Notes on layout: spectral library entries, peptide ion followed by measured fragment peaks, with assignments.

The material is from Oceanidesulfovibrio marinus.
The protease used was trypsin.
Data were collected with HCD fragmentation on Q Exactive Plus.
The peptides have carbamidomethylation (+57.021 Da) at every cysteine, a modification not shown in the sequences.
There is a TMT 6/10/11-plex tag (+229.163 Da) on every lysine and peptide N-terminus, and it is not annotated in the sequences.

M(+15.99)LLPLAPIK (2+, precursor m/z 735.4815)
110.0714 → 7
120.0808 → 13
136.0755 → 5
155.0811 → 2
159.0913 → 2
175.1187 → 3
176.1595 → 2
183.1490 → 2
227.1024 → 2
229.1546 → 3
230.1698 → 21 "cleaved tag"
248.1802 → 5
287.1914 → 2
313.2059 → 3
358.2285 → 2
372.2804 → 2
376.2748 → 21 "y1"
377.2047 → 7 "b1"
404.2344 → 2
407.7388 → 2
426.2900 → 8 "b2-CH4SO"
433.2964 → 3
447.3132 → 2
473.3281 → 3
475.3420 → 2
489.3588 → 2 "y2"
490.2882 → 8 "b2"
505.3175 → 2
511.3795 → 3
539.3745 → 20 "b3-CH4SO"
560.3105 → 4
575.3776 → 2 "a3"
586.4116 → 23 "y3"
591.3194 → 2
603.3727 → 19 "b3"
605.3188 → 2
633.9037 → 2
655.3494 → 3
657.4500 → 6 "y4"
668.4413 → 5
669.3479 → 4
677.8520 → 3
678.3524 → 22
702.9797 → 8
703.4802 → 100 "parent-CH4SO(2+)"
713.6906 → 2
714.0239 → 2
717.4002 → 2
725.8887 → 3
726.3818 → 5
749.5092 → 3 "b5-CH4SO"
789.4402 → 3
806.4606 → 2
807.4647 → 4
813.5084 → 2 "b5"
820.5482 → 4 "b6-CH4SO"
866.5818 → 2
867.5854 → 30 "y6"
884.5446 → 3 "b6"
980.6704 → 3 "y7"
1093.7513 → 2 "y8"
1247.8292 → 3
1310.6542 → 3
1311.6605 → 8
Confidence: 0.99